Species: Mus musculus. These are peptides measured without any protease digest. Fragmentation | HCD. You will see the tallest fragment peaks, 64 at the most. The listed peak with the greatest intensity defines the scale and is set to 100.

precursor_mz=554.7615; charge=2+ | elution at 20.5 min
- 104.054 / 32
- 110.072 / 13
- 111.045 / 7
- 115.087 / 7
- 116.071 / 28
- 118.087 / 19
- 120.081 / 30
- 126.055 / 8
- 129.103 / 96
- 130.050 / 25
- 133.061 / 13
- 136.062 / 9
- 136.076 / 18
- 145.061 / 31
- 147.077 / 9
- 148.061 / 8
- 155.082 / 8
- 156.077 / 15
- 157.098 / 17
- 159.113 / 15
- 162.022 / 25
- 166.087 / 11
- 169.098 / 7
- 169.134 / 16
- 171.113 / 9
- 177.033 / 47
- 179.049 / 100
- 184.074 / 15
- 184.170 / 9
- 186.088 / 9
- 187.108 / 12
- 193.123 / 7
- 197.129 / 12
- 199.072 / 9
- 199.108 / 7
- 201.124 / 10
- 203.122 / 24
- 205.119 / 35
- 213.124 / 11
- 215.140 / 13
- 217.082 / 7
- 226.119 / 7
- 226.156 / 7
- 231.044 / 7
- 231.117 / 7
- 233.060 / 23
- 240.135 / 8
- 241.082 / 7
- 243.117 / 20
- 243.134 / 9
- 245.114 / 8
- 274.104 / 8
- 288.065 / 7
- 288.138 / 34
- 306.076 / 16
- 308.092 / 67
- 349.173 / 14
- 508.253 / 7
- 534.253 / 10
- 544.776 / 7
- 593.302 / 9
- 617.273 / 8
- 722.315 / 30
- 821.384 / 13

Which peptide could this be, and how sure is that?
1. GVMVGMGQKDS 99%

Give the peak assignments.
104.054	imm(M)
129.103	a2
157.098	b2
288.138	b3
349.173	y3
534.253	y5
722.315	y7
821.384	y8

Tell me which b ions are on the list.
b2 and b3.

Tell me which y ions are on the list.
y3, y5, y7 and y8.

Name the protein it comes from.
Actin, cytoplasmic 2 (Actg1, P63260), residues 42 to 52; number of other genes with the same peptide: 6.

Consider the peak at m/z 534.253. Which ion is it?
The m/z 534.253 peak is y5, meaning the last 5 residues (GQKDS), charge 1+.